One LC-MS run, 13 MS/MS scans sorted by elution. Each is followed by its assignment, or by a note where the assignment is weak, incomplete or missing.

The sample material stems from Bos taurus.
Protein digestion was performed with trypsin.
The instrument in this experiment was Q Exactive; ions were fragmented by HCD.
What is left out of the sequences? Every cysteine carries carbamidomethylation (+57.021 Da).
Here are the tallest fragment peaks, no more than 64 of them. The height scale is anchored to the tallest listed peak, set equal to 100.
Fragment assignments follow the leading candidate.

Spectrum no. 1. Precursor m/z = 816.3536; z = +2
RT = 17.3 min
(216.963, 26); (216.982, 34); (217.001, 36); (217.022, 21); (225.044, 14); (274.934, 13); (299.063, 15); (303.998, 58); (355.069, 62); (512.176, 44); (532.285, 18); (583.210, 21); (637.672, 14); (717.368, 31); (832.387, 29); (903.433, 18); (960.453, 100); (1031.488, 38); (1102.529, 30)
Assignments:
| m/z | ion |
|---|---|
| 960.45 | y12 |
| 512.18 | b7-H2O |
| 1031.49 | y13 |
| 717.37 | y9 |
| 1102.53 | y14 |
| 832.39 | y10 |
| 583.21 | b8-H2O |
| 903.43 | y11 |
| 532.29 | y6 |
Likeliest peptide: EGGGGGDAAGADGGAGAAASR
Confidence: 0.90
Modifications: none | Theoretical neutral mass: 1630.6932 Da | Protein match: non-specific serine/threonine protein kinase (KSR1, A0A3Q1LQP3) | Position in protein: 16-36 | Taxon: Bos taurus

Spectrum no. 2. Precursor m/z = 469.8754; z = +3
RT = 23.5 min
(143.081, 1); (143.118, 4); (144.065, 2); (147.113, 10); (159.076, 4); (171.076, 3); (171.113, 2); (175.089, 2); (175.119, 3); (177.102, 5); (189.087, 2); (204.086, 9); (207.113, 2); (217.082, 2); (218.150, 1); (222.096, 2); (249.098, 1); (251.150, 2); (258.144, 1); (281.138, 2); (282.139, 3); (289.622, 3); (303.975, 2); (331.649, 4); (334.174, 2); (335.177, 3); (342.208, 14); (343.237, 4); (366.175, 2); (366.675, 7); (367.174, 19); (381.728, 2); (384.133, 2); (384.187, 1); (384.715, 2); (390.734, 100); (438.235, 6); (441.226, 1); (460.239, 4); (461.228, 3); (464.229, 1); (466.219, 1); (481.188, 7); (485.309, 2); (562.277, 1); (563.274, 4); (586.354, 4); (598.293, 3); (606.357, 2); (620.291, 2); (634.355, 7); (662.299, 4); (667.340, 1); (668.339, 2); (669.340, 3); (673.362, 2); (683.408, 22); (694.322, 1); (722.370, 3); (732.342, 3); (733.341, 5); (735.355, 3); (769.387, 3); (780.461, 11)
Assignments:
| m/z | ion |
|---|---|
| 367.17 | y6++ |
| 481.19 | b4 |
| 733.34 | y6 |
| 662.30 | y5 |
| 331.65 | y5++ |
| 598.29 | y5-CH4SO |
| 175.12 | y1 |
| 289.62 | b5++ |
| 384.13 | b3 |
| 464.23 | y8++ |
Likeliest peptide: HMDPPPAPM[Oxidation]QDR
Confidence: 0.90
Modifications: oxidation on M9 | Theoretical neutral mass: 1406.6071 Da | Protein match: Microtubule associated protein 1B (MAP1B, A0A3Q1MTY6) | Position in protein: 2192-2203 | Taxon: Bos taurus

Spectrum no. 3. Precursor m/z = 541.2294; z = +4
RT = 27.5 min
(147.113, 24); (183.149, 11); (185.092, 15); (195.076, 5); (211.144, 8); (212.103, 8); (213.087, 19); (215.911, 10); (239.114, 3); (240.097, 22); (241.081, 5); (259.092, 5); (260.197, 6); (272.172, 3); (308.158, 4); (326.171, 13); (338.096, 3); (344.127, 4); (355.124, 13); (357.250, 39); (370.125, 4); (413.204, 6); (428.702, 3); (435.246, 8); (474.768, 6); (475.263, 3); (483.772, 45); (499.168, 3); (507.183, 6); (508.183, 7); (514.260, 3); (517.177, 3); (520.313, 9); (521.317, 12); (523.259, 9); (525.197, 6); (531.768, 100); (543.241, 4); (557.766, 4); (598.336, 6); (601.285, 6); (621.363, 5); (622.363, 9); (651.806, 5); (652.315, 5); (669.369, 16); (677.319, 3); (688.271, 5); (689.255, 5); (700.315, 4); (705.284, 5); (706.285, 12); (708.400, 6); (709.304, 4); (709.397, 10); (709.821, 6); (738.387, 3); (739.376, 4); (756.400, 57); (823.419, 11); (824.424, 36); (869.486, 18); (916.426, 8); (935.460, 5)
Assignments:
| m/z | ion |
|---|---|
| 147.11 | y1 |
| 601.29 | y10++ |
| 241.08 | b2-H2O |
| 259.09 | b2 |
| 651.81 | y11++ |
| 557.77 | y9++ |
| 700.32 | y12-H2O++ |
| 370.13 | b3-H2O |
| 677.32 | y5 |
| 499.17 | b4-H2O |
| 517.18 | b4 |
Likeliest peptide: EEEEPMDTSSVNHTEHYK
Confidence: 0.90
Modifications: none | Theoretical neutral mass: 2160.8906 Da | Protein match: Heteroous nuclear ribonucleoprotein R (HNRNPR, A0A3Q1NB36) | Position in protein: 27-44 | Taxon: Bos taurus
Another precursor seems to contribute: QQDSTYPIK (2+), giving y2 260.20, y3 357.25, y4 520.31, y5 621.36, y7 823.42

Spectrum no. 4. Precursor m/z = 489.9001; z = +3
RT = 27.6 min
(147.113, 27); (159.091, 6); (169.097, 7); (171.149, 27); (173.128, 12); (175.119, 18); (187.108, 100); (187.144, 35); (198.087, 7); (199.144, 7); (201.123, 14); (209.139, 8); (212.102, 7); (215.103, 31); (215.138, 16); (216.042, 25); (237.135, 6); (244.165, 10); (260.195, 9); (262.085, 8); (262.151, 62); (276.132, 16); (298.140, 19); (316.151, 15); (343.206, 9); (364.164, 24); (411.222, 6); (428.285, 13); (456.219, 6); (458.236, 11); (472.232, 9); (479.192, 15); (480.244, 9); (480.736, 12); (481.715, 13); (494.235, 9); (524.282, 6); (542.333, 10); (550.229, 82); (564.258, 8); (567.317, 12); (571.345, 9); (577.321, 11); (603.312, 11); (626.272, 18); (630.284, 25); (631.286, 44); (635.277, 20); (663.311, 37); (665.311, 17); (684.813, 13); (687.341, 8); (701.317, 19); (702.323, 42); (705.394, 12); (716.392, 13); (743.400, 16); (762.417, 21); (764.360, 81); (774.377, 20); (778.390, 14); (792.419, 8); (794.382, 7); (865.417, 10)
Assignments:
| m/z | ion |
|---|---|
| 262.15 | y2 |
| 171.15 | a2 |
| 774.38 | y6 |
| 635.28 | y10++ |
| 626.27 | y10-H2O++ |
| 175.12 | y1 |
| 684.81 | y11++ |
| 343.21 | y3-H2O |
| 687.34 | y5 |
| 199.14 | b2 |
| 456.22 | y7++ |
| 524.28 | y4 |
Likeliest peptide: VVEDNHSYYVSR
Confidence: 0.99
Modifications: none | Theoretical neutral mass: 1466.6790 Da | Protein match: Plexin domain containing 1 (PLXDC1, A0AAF6DMC5) | Position in protein: 264-275 | Taxon: Bos taurus
Another precursor seems to contribute: DVTIADCGK (2+), giving y1 147.11, b2 215.10, b3 316.15, y3 364.16, y4 479.19, y5 550.23, y6 663.31, y7 764.36

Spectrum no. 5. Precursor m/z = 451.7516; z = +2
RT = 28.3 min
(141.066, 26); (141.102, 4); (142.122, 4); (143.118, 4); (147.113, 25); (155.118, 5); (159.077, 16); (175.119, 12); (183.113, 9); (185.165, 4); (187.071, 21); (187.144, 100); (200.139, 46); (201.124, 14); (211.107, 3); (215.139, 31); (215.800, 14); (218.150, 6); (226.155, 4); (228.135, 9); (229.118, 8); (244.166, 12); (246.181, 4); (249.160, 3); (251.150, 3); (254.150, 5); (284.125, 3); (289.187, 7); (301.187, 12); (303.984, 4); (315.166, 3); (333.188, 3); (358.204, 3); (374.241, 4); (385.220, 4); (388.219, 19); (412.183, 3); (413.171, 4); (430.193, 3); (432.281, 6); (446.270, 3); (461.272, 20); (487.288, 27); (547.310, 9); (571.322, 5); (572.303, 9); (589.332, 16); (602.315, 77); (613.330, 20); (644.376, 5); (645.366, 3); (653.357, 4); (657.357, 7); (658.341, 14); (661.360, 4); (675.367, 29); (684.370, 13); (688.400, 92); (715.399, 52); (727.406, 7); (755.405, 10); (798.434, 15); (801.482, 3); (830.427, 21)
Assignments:
| m/z | ion |
|---|---|
| 200.14 | a2 |
| 675.37 | y6 |
| 147.11 | y1 |
| 658.34 | y6-NH3 |
| 228.14 | b2 |
| 547.31 | y5 |
| 657.36 | y6-H2O |
| 432.28 | y4 |
| 246.18 | y2 |
| 211.11 | b2-NH3 |
Likeliest peptide: NIQDSVVK
Confidence: 0.99
Modifications: none | Theoretical neutral mass: 901.4869 Da | Protein match: Nesprin-2 (SYNE2, F1MF78) | Position in protein: 1270-1277 | Taxon: Bos taurus

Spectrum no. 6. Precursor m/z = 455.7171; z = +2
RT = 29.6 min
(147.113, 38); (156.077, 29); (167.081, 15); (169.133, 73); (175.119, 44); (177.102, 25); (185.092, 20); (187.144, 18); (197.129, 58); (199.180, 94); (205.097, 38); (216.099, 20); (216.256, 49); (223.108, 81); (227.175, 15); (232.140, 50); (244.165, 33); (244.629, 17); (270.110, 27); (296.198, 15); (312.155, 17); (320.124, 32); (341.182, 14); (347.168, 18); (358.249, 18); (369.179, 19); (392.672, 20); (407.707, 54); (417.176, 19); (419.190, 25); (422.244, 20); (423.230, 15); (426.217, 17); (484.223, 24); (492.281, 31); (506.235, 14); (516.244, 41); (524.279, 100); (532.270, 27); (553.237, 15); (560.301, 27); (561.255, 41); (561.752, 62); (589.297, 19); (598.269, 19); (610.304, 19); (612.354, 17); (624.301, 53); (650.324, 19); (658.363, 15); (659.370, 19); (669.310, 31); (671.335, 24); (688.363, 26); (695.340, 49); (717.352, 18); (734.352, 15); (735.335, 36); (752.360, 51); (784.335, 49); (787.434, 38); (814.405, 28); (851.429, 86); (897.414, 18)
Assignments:
| m/z | ion |
|---|---|
| 695.34 | y5 |
| 175.12 | y1 |
| 532.27 | y4 |
| 419.19 | y3 |
| 216.10 | b2 |
Likeliest peptide: TNYLEDR
Confidence: 0.90
Modifications: none | Theoretical neutral mass: 909.4192 Da | Protein match: Syntaxin-binding protein 3 (STXBP3, A3KMZ0) | Position in protein: 519-525 | Taxon: Bos taurus

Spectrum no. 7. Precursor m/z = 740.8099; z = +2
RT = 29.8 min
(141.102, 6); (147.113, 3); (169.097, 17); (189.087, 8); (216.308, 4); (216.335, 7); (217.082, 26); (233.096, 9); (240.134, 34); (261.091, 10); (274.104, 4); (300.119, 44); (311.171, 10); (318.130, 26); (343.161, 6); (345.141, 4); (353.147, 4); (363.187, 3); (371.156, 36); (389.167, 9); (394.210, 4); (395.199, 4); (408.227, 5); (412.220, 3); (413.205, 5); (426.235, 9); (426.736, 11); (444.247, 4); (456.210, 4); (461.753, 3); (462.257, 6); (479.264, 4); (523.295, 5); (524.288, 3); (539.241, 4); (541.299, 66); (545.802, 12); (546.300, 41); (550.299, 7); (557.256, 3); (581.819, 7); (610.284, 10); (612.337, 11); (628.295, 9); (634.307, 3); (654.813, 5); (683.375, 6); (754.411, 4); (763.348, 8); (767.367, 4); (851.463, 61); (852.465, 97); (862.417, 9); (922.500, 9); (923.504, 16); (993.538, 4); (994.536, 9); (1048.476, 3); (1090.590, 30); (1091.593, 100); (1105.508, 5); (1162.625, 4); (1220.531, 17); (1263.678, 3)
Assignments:
| m/z | ion |
|---|---|
| 1220.53 | y12 |
| 261.09 | b2 |
| 862.42 | y8 |
| 233.10 | a2 |
| 763.35 | y7 |
| 1105.51 | y11 |
| 363.19 | y3 |
| 1048.48 | y10 |
| 147.11 | y1 |
| 634.31 | y6 |
Likeliest peptide: MEDGGEVEEAASEK
Confidence: 0.90
Modifications: none | Theoretical neutral mass: 1479.6035 Da | Protein match: 17S U2 SnRNP complex component HTATSF1 (HTATSF1, A0A3Q1ML81) | Position in protein: 434-447 | Taxon: Bos taurus

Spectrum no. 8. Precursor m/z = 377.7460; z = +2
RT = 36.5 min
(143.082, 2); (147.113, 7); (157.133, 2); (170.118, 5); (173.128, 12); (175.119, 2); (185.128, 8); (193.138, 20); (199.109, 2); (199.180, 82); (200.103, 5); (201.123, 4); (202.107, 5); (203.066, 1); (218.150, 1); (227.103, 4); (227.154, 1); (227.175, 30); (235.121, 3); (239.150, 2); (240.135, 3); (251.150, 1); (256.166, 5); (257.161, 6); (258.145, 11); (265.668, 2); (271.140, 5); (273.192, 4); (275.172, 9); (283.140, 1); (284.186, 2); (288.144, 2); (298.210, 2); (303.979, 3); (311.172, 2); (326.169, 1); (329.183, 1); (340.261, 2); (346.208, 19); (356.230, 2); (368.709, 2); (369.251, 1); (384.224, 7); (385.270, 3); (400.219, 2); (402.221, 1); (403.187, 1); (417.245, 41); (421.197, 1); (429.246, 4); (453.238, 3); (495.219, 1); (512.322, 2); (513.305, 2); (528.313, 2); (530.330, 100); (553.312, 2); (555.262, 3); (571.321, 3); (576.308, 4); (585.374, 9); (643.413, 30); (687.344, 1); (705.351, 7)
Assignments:
| m/z | ion |
|---|---|
| 147.11 | y1 |
| 311.17 | b3 |
Likeliest peptide: [Gln->pyro-Glu]-QAKAIIK
Confidence: 0.80
Other candidates: other (0.20)

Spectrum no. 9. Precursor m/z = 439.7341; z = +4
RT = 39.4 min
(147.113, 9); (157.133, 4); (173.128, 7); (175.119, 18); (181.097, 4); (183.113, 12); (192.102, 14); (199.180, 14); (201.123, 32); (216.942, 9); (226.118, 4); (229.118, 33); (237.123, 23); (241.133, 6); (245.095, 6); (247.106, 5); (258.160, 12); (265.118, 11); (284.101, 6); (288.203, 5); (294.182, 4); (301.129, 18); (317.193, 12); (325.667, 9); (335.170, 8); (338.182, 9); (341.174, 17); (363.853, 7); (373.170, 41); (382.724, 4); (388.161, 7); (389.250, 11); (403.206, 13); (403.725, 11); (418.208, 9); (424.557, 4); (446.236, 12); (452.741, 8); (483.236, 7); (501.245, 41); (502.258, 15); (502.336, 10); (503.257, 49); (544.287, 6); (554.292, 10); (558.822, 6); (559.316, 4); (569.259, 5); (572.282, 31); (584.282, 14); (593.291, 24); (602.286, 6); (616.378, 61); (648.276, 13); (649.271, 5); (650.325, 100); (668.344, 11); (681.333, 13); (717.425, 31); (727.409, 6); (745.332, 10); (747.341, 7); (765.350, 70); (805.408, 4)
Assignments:
| m/z | ion |
|---|---|
| 175.12 | y1 |
| 403.21 | y6++ |
| 668.34 | y5 |
| 325.67 | y5-H2O++ |
| 452.74 | y7++ |
| 558.82 | y9++ |
| 288.20 | y2 |
| 569.26 | b5 |
| 805.41 | y6 |
Likeliest peptide: VPDQEALVVHHENIR
Confidence: 0.99
Modifications: none | Theoretical neutral mass: 1754.9064 Da | Protein match: Medium-chain acyl-CoA ligase ACSF2, mitochondrial (ACSF2, Q17QJ1) | Position in protein: 85-99 | Taxon: Bos taurus
Another precursor seems to contribute: YHSLAPM[Oxidation]YYR (3+), giving b2 301.13, y2 338.18, b3 388.16, b4 501.25, b5 572.28, y5 745.33

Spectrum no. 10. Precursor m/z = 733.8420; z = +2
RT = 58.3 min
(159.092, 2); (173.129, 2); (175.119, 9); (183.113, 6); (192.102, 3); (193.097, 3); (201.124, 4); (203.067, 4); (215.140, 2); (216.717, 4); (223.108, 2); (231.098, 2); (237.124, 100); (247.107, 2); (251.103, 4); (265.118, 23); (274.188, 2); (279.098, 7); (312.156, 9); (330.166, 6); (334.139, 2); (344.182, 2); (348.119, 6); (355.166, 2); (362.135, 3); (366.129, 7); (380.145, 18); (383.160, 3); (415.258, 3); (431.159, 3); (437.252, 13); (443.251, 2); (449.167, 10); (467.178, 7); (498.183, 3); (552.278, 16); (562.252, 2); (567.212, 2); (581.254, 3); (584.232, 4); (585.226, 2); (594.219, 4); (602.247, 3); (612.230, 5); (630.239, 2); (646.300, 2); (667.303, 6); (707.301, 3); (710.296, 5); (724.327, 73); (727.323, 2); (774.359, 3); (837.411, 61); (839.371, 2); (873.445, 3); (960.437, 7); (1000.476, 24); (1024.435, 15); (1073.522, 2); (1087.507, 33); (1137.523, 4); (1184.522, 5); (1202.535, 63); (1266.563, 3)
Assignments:
| m/z | ion |
|---|---|
| 1024.44 | y7 |
| 312.16 | b3-H2O |
| 175.12 | y1 |
| 960.44 | y7-CH4SO |
| 330.17 | b3 |
| 183.11 | b2-H2O |
| 710.30 | y5 |
| 1137.52 | y8 |
| 201.12 | b2 |
| 774.36 | y6-CH4SO |
| 581.25 | y4 |
| 1266.56 | y9 |
| 415.26 | a4 |
| 173.13 | a2 |
| 443.25 | b4 |
| 1073.52 | y8-CH4SO |
| 159.09 | imm W |
| 646.30 | y5-CH4SO |
Likeliest peptide: VTEIWQEM[Oxidation]MQR
Confidence: 0.50
Other candidates: VTEIWQEMM[Oxidation]QR (0.40)
Protein match: Superoxide dismutase [Cu-Zn] (SOD3, A0AAA9TFG3) | Position in protein: 97-107 | Taxon: Bos taurus
Another precursor seems to contribute: TYDSYLGDDYVR (2+), giving b2 265.12, y2 274.19, b3 380.15, y3 437.25, b4 467.18, y4 552.28, b5 630.24, y5 667.30, y6 724.33, y7 837.41, y8 1000.48, y9 1087.51, y10 1202.54

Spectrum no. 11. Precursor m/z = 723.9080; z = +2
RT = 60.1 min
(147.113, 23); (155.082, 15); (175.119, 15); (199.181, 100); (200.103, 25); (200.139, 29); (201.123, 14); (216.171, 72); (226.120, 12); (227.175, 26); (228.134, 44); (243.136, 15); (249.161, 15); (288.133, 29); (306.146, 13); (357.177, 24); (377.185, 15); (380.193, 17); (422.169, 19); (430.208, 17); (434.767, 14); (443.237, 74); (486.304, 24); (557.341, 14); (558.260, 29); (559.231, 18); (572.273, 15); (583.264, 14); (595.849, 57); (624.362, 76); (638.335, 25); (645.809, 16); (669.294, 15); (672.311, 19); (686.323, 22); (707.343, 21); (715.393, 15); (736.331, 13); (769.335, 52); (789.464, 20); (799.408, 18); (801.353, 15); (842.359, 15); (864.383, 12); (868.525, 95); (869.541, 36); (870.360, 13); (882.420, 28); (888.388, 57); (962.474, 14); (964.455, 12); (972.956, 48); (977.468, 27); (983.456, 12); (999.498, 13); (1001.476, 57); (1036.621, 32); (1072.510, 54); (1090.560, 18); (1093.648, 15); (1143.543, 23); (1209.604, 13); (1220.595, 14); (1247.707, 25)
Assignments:
| m/z | ion |
|---|---|
| 868.53 | y8 |
| 624.36 | y13++ |
| 595.85 | y12++ |
| 1036.62 | y10 |
| 1247.71 | y13 |
| 200.10 | b2 |
| 486.30 | y4 |
| 1093.65 | y11 |
| 715.39 | prec-NH3++ |
| 175.12 | y1 |
| 557.34 | y5 |
| 434.77 | y8++ |
| 226.12 | GPA internal |
Likeliest peptide: AQGPGPAPTLAPLTR
Confidence: 0.99
Modifications: none | Theoretical neutral mass: 1445.7991 Da | Protein match: Transmembrane prolyl 4-hydroxylase (P4HTM, Q1RMK7) | Position in protein: 91-105 | Taxon: Bos taurus
Another precursor seems to contribute: GTFAALSELHCDK (2+), giving y1 147.11, b3 306.15, b4 377.19, y3 422.17, y4 559.23, y5 672.31, y6 801.35, y7 888.39, y8 1001.48, y9 1072.51, y10 1143.54

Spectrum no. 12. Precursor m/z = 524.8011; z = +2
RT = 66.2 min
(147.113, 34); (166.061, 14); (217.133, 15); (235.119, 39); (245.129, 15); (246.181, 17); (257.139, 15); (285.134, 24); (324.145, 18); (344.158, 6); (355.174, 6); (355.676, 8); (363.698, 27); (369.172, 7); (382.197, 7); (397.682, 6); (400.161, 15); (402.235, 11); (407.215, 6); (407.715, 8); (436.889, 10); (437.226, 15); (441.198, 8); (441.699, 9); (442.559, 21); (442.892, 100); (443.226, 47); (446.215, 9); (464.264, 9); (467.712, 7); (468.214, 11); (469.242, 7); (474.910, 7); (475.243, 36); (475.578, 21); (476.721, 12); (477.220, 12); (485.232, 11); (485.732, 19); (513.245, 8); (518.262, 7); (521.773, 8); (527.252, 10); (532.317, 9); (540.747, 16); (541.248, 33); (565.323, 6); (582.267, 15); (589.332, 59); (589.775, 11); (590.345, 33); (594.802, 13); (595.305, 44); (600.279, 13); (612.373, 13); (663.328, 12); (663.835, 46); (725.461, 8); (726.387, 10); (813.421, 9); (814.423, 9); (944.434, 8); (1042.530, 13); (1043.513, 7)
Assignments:
| m/z | ion |
|---|---|
| 147.11 | y1 |
| 324.15 | b2 |
| 437.23 | b3 |
| 612.37 | y6 |
| 402.24 | y4 |
| 725.46 | y7 |
Likeliest peptide: WHIPIPSAK
Confidence: 0.90
Modifications: none | Theoretical neutral mass: 1047.5866 Da | Protein match: Transmembrane protein 87A (TMEM87A, A0AAA9TJA9) | Position in protein: 42-50 | Taxon: Bos taurus

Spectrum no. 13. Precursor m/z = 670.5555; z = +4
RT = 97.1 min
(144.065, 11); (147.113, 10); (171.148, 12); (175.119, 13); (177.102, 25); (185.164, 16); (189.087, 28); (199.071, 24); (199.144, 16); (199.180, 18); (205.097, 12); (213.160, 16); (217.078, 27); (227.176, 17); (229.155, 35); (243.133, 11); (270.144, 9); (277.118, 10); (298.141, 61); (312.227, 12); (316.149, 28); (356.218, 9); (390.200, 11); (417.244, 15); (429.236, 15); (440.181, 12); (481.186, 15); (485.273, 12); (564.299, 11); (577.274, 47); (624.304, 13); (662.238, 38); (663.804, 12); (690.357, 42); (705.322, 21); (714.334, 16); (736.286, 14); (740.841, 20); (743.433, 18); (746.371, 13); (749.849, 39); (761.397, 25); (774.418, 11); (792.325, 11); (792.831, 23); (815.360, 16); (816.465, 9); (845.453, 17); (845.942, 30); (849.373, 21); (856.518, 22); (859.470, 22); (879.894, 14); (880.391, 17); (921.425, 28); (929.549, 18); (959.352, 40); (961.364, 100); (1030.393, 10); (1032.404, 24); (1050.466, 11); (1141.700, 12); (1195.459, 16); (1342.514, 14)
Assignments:
| m/z | ion |
|---|---|
| 298.14 | b5-NH3++ |
| 577.27 | y4 |
| 690.36 | y5 |
| 749.85 | b13++ |
| 921.43 | y7 |
| 761.40 | y6 |
| 705.32 | b12-H2O++ |
| 740.84 | b13-H2O++ |
| 880.39 | b15++ M+1 |
| 714.33 | b12++ |
| 815.36 | b14++ |
| 417.24 | y3 |
| 879.89 | b15++ |
| 175.12 | y1 |
| 663.80 | b11++ |
| 1050.47 | y8 |
Likeliest peptide: KPDRDDWENGLTAMECALCLER
Confidence: 0.90
Modifications: only the fixed ones | Theoretical neutral mass: 2678.1887 Da